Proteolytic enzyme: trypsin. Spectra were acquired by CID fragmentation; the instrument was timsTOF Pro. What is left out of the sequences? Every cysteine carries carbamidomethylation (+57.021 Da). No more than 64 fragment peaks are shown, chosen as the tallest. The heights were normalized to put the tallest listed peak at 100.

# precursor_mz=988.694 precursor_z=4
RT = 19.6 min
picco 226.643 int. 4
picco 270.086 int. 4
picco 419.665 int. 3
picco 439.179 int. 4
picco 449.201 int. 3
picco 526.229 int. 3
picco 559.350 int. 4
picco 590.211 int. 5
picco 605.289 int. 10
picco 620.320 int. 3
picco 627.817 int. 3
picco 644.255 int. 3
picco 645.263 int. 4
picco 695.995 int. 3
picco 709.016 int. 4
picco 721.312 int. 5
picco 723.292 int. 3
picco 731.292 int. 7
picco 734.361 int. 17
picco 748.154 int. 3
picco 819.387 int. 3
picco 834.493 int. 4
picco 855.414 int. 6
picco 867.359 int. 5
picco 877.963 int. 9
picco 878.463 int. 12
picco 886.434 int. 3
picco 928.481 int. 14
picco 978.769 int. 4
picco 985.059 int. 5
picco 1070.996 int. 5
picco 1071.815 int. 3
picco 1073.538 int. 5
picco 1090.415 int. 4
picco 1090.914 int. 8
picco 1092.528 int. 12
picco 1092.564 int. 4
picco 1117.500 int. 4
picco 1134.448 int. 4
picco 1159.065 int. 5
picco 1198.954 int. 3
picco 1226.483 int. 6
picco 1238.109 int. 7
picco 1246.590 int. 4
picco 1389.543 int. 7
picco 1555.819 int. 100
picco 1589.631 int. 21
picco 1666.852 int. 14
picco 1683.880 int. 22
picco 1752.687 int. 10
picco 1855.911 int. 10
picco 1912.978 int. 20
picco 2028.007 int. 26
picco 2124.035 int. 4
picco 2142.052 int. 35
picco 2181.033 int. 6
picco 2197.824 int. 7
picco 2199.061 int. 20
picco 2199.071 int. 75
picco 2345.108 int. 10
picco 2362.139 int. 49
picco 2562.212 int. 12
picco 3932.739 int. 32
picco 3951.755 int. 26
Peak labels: 1555.819 (y14), 2199.071 (y21), 2362.139 (y22), 2142.052 (y20), 2028.007 (y19), 1683.880 (y15), 1589.631 (b14), 1912.978 (y18), 1666.852 (y15-NH3), 928.481 (y17 2+), 878.463 (y16 2+ isotope), 2562.212 (y24), 1752.687 (b15), 605.289 (b6), 2345.108 (y22-NH3), 877.963 (y16 2+), 1389.543 (b12), 1226.483 (b11), 2124.035 (y20-H2O), 559.350 (y5), 449.201 (b4)
Match: YGLDGVDFDDEYAEYGNN(+0.98)GTAQPNDSSFVHLVTALR at M+1 80% or YGLDGVDFDDEYAEYGN(+0.98)NGTAQPNDSSFVHLVTALR at M+1 5%
Measured neutral mass: 3950.747 Da (M+1 peak)